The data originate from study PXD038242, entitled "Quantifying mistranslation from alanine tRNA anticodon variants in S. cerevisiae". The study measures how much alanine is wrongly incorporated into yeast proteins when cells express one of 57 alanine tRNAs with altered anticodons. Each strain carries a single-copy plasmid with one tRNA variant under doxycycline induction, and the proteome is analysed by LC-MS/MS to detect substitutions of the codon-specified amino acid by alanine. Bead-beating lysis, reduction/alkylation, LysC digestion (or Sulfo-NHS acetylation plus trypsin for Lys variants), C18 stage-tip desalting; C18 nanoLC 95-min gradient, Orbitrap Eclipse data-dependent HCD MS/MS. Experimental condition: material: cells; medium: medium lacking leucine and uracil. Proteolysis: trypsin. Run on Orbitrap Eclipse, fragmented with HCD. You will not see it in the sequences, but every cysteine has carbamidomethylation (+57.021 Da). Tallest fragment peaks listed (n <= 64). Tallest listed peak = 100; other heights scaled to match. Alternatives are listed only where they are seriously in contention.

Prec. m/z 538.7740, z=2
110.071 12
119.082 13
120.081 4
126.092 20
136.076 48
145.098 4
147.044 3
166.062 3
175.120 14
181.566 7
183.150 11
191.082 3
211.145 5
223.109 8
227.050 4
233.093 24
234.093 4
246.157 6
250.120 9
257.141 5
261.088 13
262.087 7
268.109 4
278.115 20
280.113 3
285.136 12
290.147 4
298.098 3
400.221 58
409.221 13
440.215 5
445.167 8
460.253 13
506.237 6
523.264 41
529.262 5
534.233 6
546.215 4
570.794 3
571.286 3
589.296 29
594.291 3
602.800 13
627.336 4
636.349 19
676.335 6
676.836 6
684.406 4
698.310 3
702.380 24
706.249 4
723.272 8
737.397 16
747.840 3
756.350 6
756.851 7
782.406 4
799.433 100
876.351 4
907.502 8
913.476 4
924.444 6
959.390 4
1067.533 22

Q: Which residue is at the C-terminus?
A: D (aspartate).

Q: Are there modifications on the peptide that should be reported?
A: Yes, it bears acetylation on K6.

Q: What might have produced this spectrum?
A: {"YNPLEK(+42.01)RD": 0.99}

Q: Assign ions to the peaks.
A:
* 126.092 = immonium K(ac)-17
* 136.076 = immonium Y
* 183.150 = internal PL-28
* 211.145 = internal PL
* 250.120 = a2
* 261.088 = b2-17
* 278.115 = b2
* 290.147 = y2
* 400.221 = y6(2+)
* 460.253 = y3
* 571.286 = y4-18
* 589.296 = y4
* 702.380 = y5
* 782.406 = y6-17
* 799.433 = y6
* 913.476 = y7

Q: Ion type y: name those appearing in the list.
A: y2, y3, y4, y5, y6 and y7.

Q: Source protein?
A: DNA-directed RNA polymerases I, II, and III subunit RPABC5 (RPB10, P22139), residues 63 to 70.

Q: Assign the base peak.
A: You are looking at y6 at m/z 799.433, which corresponds to the last 6 residues (PLEKRD), charge 1+.